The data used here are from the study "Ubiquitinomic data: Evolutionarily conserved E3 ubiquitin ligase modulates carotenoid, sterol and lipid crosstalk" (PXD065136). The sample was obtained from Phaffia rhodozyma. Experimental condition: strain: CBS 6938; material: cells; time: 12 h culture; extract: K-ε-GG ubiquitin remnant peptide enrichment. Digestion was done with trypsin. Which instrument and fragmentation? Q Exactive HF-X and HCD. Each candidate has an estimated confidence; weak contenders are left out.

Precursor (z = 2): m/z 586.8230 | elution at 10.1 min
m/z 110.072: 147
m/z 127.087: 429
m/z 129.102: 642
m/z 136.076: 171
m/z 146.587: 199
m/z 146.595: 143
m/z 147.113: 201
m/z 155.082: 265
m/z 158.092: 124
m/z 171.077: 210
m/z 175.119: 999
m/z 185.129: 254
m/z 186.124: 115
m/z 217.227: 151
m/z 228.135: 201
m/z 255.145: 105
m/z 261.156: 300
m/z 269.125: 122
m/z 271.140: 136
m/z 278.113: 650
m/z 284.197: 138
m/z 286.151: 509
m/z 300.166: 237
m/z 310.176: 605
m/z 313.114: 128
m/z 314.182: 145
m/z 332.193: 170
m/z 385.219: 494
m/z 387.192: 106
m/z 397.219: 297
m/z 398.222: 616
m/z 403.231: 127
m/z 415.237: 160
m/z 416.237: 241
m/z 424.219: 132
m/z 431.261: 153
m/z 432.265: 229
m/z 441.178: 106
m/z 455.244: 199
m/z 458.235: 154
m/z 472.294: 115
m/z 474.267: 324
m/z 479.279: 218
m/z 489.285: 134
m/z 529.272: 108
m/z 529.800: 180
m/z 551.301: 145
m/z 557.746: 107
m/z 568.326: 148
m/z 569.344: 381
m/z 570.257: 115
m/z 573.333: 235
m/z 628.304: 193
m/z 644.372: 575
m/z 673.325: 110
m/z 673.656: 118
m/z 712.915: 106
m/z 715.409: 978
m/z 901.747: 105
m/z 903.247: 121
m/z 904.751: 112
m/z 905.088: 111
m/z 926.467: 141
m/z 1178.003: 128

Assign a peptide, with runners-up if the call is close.
  ASGK[GG]AAVAAAGGK, 99%

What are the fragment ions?
y9 = 715.409, y1-H2O = 129.102, y8 = 644.372, int(K[GG]AA) = 385.219, y6 = 474.267, y3 = 261.156, y7 = 573.333, y10++ = 479.279, y1 = 147.113, y4 = 332.193, b4 = 458.235, y4-H2O = 314.182, y12++ = 551.301, int(AAAG) = 271.140, y5 = 403.231, y2-H2O = 186.124, b5 = 529.272

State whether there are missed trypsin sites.
It has none.

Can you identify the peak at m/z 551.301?
The ion y12++ gives the peak at m/z 551.301; it corresponds to the last 12 residues (SGKAAVAAAGGK), charge 2+.

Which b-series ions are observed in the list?
b4 and b5.

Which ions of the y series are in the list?
y1, y3, y4, y5, y6, y7, y8, y9, y10 and y12.